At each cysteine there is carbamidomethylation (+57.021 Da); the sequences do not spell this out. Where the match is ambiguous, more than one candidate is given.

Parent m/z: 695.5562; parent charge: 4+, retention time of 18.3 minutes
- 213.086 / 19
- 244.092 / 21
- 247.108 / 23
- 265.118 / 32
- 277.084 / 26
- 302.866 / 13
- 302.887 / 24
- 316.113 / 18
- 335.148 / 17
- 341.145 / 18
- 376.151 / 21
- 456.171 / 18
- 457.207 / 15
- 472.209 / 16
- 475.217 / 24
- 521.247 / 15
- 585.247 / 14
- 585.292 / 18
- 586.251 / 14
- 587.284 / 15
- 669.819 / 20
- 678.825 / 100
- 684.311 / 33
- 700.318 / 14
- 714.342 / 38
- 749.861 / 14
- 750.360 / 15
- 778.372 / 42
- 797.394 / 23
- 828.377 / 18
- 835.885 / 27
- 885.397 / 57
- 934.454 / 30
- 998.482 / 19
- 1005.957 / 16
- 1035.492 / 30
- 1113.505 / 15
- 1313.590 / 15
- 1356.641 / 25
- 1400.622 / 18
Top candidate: EYTVM[Oxidation]EPDQDGAAPSHTHIYQW[Dioxidation]R
Reliability: 85%
Mods: oxidation on M5 and dioxidation on W22 | Elemental formula: C120H171N33O42S | Calculated mass: 2778.1980 Da | Bond coverage: 11 of 22 | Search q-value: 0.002 | Species: Mus musculus | Order not shown by the fragments: E1-E6, P7-Q9, P14-H16, Q21-R23
Peak annotations:
y10++: 678.825
y13++: 778.372
y11++: 714.342
y4+: 684.311
a2+: 265.118
y6+: 934.454
y7+: 1035.492
y14++: 835.885
internal-M[Oxidation]E: 277.084
y10+: 1356.641
b4-H2O+: 475.217
y5+: 797.394
b3-H2O+: 376.151
internal-DQ: 244.092
y10-H2O++: 669.819
internal-PD: 213.086
internal-PDQD: 456.171
internal-PDQ: 341.145
y17++: 1005.957
y3+: 521.247
y12++ iso1: 750.360
y12++: 749.861

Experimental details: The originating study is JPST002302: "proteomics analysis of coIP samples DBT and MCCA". The sample derives from Mus musculus. Heart lysates in RIPA buffer immunoprecipitated with anti-DBT, anti-MCCA or IgG on protein G beads; tryptic peptides analysed label-free by nanoLC C18 on Q Exactive HF, positive ESI, data-dependent acquisition. Conditions of this sample: treatment: anti-MCCA antibody pull-down. Protease used: trypsin. The peptide ions were fragmented by HCD.